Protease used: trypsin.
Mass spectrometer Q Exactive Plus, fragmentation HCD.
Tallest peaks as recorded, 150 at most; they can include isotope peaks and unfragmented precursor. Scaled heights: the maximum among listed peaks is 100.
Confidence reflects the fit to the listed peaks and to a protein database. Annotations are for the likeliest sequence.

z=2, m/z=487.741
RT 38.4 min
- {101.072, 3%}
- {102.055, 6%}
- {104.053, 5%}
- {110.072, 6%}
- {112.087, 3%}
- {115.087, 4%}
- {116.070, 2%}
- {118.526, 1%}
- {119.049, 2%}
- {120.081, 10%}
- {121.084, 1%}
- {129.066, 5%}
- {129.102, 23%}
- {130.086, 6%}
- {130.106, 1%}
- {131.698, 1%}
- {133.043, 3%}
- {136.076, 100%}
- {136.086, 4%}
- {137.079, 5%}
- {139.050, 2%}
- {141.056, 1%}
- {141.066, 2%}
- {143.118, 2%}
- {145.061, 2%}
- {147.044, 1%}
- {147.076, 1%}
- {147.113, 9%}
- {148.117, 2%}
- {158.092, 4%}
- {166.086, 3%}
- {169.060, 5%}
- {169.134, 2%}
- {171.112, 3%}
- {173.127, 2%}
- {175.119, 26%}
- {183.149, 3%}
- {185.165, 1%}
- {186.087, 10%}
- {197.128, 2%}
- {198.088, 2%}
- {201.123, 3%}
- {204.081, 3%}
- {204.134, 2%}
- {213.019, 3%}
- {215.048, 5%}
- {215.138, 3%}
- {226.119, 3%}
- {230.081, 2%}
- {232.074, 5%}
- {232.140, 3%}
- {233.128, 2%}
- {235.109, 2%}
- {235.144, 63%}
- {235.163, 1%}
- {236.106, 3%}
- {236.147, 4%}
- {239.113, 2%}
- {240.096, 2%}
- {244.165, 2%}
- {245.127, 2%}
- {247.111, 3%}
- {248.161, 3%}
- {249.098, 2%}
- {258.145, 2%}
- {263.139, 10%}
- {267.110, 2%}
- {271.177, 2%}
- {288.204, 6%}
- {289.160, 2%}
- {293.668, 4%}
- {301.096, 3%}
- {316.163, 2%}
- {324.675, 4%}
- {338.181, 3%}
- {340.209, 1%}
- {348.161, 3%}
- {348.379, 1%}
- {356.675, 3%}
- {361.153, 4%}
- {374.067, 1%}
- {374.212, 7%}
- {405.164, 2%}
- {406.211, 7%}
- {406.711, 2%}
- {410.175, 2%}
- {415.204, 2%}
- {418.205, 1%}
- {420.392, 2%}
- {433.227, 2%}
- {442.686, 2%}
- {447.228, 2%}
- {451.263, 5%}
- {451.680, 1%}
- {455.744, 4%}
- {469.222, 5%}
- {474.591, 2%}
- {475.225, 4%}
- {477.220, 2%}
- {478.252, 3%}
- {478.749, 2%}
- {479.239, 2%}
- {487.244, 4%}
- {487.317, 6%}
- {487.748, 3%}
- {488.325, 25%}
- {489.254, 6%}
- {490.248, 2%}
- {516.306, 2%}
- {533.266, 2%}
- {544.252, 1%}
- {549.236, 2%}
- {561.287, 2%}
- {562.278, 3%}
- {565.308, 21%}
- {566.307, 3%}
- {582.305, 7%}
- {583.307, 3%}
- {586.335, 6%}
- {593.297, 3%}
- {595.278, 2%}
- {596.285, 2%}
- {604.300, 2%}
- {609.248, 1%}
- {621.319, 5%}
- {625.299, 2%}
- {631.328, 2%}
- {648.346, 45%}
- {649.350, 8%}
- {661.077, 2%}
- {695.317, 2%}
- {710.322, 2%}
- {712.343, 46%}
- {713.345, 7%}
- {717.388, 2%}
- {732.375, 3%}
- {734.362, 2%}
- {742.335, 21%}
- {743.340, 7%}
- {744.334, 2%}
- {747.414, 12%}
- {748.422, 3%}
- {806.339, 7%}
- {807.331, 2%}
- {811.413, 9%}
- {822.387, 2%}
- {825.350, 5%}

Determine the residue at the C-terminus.
Arginine, symbol R.

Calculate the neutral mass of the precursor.
973.467 Da, obtained as 2 × (m/z − 1.00728).

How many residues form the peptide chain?
A total of 7 residues.

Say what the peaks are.
175.12: y1; 288.20: y2; 451.26: y3; 565.31: y4; 712.34: y5; 356.68: y5 2+; 811.41: y6; 406.21: y6 2+; 263.14: b2; 410.18: b3; 158.09: y1-NH3; 271.18: y2-NH3; 648.35: y5-CH4SO; 695.32: y5-NH3; 324.68: y5-CH4SO 2+; 348.16: y5-NH3 2+; 747.41: y6-CH4SO; 374.21: y6-CH4SO 2+; 245.13: b2-H2O; 235.14: a2; 455.74: precursor-CH4SO 2+; 247.11: internal-VM[Oxidation]; 361.15: internal-VM[Oxidation]N; 104.05: imm. M; 112.09: imm. R-NH3; 136.08: imm. Y; 137.08: imm. Y 13C; 236.15: a2 13C; 406.71: y6 2+ 13C; 566.31: y4 13C; 649.35: y5-CH4SO 13C; 713.35: y5 13C; 748.42: y6-CH4SO 13C

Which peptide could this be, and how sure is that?
YVM[Oxidation]NYIR
Probability correct: 99%
Other contenders: none

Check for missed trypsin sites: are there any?
No.

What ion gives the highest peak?
m/z 136.076 is imm. Y: the immonium ion of tyrosine.

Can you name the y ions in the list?
y1, y2, y3, y4, y5 and y6.

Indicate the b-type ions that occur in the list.
b2 and b3.